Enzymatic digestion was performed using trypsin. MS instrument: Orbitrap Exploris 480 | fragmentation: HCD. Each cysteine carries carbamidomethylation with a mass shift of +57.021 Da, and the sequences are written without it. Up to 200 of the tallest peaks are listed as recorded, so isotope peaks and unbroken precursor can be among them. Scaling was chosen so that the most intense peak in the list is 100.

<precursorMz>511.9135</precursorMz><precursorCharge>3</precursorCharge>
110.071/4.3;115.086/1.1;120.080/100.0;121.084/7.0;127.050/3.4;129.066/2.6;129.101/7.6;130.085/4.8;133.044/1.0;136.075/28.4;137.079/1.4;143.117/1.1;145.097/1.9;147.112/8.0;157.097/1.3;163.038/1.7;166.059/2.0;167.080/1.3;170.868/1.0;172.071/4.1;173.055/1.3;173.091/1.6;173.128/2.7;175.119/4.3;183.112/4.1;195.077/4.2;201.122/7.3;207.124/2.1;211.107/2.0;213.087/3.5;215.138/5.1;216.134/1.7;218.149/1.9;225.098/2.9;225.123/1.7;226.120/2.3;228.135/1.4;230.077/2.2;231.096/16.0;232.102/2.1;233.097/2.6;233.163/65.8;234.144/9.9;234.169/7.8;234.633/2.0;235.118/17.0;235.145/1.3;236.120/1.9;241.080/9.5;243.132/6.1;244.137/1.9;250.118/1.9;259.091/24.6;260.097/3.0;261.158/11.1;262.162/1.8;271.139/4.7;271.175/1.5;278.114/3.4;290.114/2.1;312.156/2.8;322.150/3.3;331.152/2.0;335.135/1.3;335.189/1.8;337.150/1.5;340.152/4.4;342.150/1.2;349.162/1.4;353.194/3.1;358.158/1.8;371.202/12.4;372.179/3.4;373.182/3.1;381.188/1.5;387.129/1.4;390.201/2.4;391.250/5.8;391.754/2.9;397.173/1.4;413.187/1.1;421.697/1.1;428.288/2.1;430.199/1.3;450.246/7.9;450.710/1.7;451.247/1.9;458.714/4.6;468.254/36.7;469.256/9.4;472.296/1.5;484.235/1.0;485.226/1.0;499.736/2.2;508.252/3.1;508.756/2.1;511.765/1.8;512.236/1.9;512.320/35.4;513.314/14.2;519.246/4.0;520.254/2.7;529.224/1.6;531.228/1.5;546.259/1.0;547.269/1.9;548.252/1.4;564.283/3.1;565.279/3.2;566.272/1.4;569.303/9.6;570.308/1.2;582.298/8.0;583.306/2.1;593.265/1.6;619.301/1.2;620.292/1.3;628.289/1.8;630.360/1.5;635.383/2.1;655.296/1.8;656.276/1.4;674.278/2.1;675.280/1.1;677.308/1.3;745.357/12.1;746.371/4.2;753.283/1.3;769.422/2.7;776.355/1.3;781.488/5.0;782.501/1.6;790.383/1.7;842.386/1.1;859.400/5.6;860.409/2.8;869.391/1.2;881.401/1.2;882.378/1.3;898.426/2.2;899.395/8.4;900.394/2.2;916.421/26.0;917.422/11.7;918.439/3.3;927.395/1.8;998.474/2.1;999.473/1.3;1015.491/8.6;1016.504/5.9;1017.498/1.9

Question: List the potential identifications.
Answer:
1. FIEEVGNYNPHSK (confidence 99%)

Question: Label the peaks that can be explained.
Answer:
110.071	H immonium
120.080	F immonium
121.084	F immonium 13C
129.101	y1-H2O
130.085	y1-NH3
136.075	Y immonium
137.079	Y immonium 13C
147.112	y1
157.097	internal VG
172.071	internal GN
207.124	internal PH-CO
215.138	internal IE-CO
216.134	y2-H2O
225.098	internal HS
225.123	internal IE-H2O
226.120	y4-NH3++
231.096	internal EE-CO
232.102	internal EE-CO 13C
233.163	a2
234.144	y2
234.169	a2 13C
234.633	y4++
235.118	internal PH
236.120	internal PH 13C
241.080	internal EE-H2O
243.132	internal IE
244.137	internal IE 13C
250.118	internal NY-CO
259.091	internal EE
260.097	internal EE 13C
261.158	b2
262.162	b2 13C
271.139	internal VGN
278.114	internal NY
322.150	internal PHS
335.135	internal GNY
349.162	internal NPH
353.194	y3-H2O
358.158	internal EEV
371.202	y3
390.201	b3
421.697	y7-NH3++
430.199	y7++
450.246	y4-H2O
451.247	y4-H2O 13C
458.714	y8++
468.254	y4
469.256	y4 13C
499.736	y9-NH3++
508.252	y9++
508.756	y9++ 13C
519.246	b4
520.254	b4 13C
564.283	y5-H2O
582.298	y5
583.306	y5 13C
628.289	y11-H2O++
745.357	y6
859.400	y7
860.409	y7 13C
899.395	y8-NH3
900.394	y8-NH3 13C
916.421	y8
917.422	y8 13C
998.474	y9-NH3
999.473	y9-NH3 13C
1015.491	y9

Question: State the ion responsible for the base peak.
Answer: The peak at m/z 120.080 is the ion F immonium, which here means the immonium ion of phenylalanine.

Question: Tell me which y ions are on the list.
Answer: y1, y2, y3, y4, y5, y6, y7, y8 and y9.